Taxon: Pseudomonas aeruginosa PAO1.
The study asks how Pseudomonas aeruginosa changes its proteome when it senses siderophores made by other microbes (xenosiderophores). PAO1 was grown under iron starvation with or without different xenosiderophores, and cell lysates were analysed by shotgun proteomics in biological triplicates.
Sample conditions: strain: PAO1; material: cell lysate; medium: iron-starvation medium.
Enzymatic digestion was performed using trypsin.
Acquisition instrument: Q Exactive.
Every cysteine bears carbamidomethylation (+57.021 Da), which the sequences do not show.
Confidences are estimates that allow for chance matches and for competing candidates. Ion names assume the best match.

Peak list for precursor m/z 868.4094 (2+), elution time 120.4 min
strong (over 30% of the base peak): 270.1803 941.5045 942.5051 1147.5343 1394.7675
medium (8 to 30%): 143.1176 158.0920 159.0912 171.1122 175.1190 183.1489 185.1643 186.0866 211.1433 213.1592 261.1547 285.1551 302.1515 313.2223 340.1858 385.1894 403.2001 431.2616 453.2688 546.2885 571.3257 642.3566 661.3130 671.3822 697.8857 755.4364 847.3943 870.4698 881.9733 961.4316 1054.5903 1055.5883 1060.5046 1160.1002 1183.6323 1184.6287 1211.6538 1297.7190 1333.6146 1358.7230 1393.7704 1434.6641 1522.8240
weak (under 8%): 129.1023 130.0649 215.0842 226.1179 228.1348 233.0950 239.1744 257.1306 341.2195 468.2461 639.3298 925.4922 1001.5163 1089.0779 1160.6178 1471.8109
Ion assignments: y2 261.1547; y4 431.2616; y5 546.2885; y6 661.3130; y7 847.3943; y8 961.4316; y9 1060.5046; y10 1147.5343; y11 1333.6146; y12 1434.6641; b2 171.1122; b3 302.1515; b4 403.2001; y1-H2O 129.1023; b4-H2O 385.1894; a2 143.1176; imm. W 159.0912
Match: GLMTWSVNWDDGLNK
How sure: very strong, 99%
Modifications: none
Theoretical neutral mass: 1734.8036 Da
Mass error: +0.4 ppm
Cleavages seen: 11 of 14
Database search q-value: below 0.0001
Source protein: chitinase (chiC, Q9I1H5)
Position in protein: 302-316
Taxon: Pseudomonas aeruginosa
Neutral mass: 1734.804 Da
Likely co-fragmented peptide: NAVAADIVSPGHIFPLMAQPGGTLAR (3+), giving y1 175.1190; b2 186.0866; b3 285.1551; y7 671.3822; y10 1001.5163; y12 1211.6538; y13 1358.7230; y14 1471.8109